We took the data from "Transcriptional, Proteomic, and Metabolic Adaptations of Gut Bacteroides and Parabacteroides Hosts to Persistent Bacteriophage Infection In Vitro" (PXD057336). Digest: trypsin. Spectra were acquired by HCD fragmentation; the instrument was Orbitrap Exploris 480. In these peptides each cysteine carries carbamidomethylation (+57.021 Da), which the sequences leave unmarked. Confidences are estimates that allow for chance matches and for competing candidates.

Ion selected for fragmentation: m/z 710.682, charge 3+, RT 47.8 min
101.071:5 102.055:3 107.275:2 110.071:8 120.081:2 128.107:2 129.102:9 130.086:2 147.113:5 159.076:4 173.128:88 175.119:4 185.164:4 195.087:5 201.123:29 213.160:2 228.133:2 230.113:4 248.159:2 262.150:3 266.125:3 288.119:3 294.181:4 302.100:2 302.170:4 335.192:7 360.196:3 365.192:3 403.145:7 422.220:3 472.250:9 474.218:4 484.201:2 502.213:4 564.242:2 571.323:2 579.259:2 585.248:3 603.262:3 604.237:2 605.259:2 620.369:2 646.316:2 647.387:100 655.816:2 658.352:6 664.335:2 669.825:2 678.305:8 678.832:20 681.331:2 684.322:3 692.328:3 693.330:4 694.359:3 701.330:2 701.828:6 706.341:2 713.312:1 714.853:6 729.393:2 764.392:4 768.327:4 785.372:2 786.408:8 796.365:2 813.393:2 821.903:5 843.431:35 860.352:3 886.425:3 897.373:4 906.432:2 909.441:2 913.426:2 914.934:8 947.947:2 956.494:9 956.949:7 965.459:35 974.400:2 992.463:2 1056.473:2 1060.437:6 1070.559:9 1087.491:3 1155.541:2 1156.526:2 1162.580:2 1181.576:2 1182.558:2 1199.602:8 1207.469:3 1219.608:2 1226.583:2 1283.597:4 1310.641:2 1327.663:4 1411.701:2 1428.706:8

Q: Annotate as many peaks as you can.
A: y1 = 147.113 | y2 = 248.159 | y3 = 335.192 | y4 = 472.250 | y5 = 571.323 | y6 = 658.352 | y7 = 729.393 | y8 = 786.408 | y9 = 843.431 | y9^2+ = 422.220 | y11 = 1070.559 | y12 = 1199.602 | y13 = 1327.663 | y13^2+ = 664.335 | y14 = 1428.706 | y14^2+ = 714.853 | y15^2+ = 764.392 | y16^2+ = 821.903 | y17^2+ = 886.425 | y18^2+ = 914.934 | y19^2+ = 965.459 | b2 = 201.123 | b3 = 302.170 | b6 = 603.262 | b20^2+ = 992.463 | y1-H2O = 129.102 | y1-NH3 = 130.086 | y13-NH3 = 1310.641 | y13-NH3^2+ = 655.816 | y14-NH3^2+ = 706.341 | y16-NH3^2+ = 813.393 | y18-NH3^2+ = 906.432 | y19-NH3^2+ = 956.949 | b6-H2O = 585.248 | b7-H2O = 684.322 | b8-H2O = 785.372 | b9-H2O = 913.426 | a2 = 173.128 | TG internal = 159.076 | NL internal = 228.133 | TQ internal = 230.113 | TGE internal = 288.119 | GED internal = 302.100 | TGED internal = 403.145 | Imm-Q = 101.071 | Imm-E = 102.055 | Imm-H = 110.071

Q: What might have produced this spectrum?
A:
1. TVTGEDVTQENLGGASVHSTK, near certain
Probable second peptide in the scan: VIM[Oxidation]YEYNGGDSR (2+), giving y1 = 175.119 | b2 = 213.160 | y2 = 262.150 | b3 = 360.196 | y6 = 605.259 | y7 = 768.327 | y8 = 897.373 | y9 = 1060.437 | y10 = 1207.469